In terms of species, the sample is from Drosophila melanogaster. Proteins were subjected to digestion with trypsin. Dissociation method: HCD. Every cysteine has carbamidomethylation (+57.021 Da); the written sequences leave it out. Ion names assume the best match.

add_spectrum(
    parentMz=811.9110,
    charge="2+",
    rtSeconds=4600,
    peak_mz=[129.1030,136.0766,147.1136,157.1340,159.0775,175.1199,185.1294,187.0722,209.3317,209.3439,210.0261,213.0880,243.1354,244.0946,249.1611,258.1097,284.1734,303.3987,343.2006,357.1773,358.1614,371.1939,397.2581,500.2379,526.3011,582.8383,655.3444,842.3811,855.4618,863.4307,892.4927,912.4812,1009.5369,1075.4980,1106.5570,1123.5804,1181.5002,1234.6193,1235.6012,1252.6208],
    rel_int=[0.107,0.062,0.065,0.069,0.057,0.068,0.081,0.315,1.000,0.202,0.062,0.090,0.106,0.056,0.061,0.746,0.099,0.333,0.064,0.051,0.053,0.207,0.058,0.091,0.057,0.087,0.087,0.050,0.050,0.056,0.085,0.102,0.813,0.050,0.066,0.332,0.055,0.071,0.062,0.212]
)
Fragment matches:
m/z 147.1136: y1 +K
m/z 284.1734: y2 +H
m/z 397.2581: y3 +L
m/z 526.3011: y4 +E
m/z 655.3444: y5 +E
m/z 855.4618: y7 +TV
m/z 912.4812: y8 +G
m/z 1009.5369: y9 +P
m/z 1123.5804: y10 +N
m/z 1252.6208: y11 +E
m/z 187.0722: b2 +DA
m/z 258.1097: b3 +A
m/z 371.1939: b4 +L
m/z 500.2379: b5 +E
m/z 129.1030: y1-H2O
m/z 1106.5570: y10-NH3
m/z 1234.6193: y11-H2O
m/z 1235.6012: y11-NH3
m/z 159.0775: a2
m/z 343.2006: a4
m/z 157.1340: AL-CO internal
m/z 185.1294: AL internal
m/z 243.1354: LE internal
m/z 244.0946: EN internal
m/z 357.1773: LEN internal
m/z 358.1614: VEE internal
Best hit: DAALENPGTVEELHK
Chance of being right: 0.99
Competing matches: nothing close
Molecular formula: C69H111N19O26
Calculated mass: 1621.7948 Da
Mass error: +7.8 ppm
Source protein: Mitochondrial import receptor subunit TOM40 homolog 1 (Tom40, Q9U4L6)
Position in protein: 54-68
Protein's organism: Drosophila melanogaster
Measured neutral mass: 1621.807 Da